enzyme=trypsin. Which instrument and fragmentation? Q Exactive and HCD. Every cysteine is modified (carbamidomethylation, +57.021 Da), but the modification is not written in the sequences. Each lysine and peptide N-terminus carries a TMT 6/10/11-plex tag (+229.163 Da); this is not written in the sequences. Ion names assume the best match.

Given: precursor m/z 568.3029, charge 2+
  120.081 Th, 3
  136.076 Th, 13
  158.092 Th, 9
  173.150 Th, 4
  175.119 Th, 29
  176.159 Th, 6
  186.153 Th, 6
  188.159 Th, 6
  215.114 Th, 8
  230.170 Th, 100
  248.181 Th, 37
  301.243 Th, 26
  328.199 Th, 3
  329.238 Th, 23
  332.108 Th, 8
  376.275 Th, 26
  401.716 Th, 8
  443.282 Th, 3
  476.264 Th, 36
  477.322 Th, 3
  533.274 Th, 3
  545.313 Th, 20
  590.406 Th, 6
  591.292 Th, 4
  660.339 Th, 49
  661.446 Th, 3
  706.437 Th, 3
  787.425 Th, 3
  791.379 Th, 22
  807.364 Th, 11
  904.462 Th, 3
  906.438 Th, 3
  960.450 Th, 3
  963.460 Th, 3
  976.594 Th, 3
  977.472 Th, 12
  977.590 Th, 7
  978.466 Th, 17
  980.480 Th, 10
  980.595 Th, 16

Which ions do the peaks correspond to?
ion	m/z
tag ion	230.170
b(4)	660.339
y(4)	476.264
y(1)	175.119
a(1)	301.243
b(1)	329.238
b(5)	791.379
b(3)	545.313
y(7)	807.364
y(1)-NH3	158.092
internal SED	332.108
y(2)-NH3	215.114
y(5)	591.292
y(3)-NH3	328.199
b(6)	904.462

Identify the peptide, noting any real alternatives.
VSEDMLGR - almost certain, 99%

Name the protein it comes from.
V-type proton ATPase subunit B, kidney isoform (ATP6V1B1, P15313), residues 117 to 124 (shared; other genes: 1).

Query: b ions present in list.
b1, b3, b4, b5 and b6.